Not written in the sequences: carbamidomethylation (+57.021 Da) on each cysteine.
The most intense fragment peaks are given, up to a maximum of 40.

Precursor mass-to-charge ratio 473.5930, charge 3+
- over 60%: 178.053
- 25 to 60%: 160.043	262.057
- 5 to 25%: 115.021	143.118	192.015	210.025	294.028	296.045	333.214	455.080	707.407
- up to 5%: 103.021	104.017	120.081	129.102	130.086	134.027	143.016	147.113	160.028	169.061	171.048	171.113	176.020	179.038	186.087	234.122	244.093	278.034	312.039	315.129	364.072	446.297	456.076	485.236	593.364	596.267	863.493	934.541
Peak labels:
ion	m/z
y1 +K	147.11
y3 +SV	333.21
y4 +I	446.30
y5 +F	593.36
y6 +N	707.41
y8 +GV	863.49
y9 +A	934.54
b2 +AV	171.11
b5 +ANE	485.24
y1-H2O	129.10
y1-NH3	130.09
b7-NH3	596.27
a2	143.12
Imm-F	120.08
Likeliest peptide: AVANEAGVNFISVK
Confidence: very high, 99%
Theoretical neutral mass: 1417.7565 Da; Precursor mass error: +0.5 ppm; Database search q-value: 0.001; Residues whose order the peaks leave open: A1-V2, A3-E5, G7-V8, S12-V13

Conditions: The protease here was trypsin. Measured on Q Exactive (HCD).